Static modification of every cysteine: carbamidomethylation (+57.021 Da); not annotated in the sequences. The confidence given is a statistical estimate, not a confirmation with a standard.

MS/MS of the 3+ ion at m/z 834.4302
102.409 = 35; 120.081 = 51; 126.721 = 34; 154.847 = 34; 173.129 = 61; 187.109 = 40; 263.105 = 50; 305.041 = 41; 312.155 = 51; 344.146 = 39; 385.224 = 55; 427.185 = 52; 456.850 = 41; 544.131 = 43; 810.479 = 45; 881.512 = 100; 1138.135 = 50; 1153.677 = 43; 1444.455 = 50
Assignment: ESLDFDVEDISVATVAAILQHTK [uncertain, 60%]
Annotation:
mz,ion
881.512,y8
385.224,y3
427.185,b4-H2O
120.081,imm(F)
312.155,b3-H2O
810.479,y7
344.146,int DVE

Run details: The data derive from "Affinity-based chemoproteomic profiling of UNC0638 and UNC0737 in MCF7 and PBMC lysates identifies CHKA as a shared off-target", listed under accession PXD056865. Taxonomy: Homo sapiens. enzyme=trypsin. Source instrument: Q Exactive. The software merged each recognised isotope cluster into one peak at charge 1.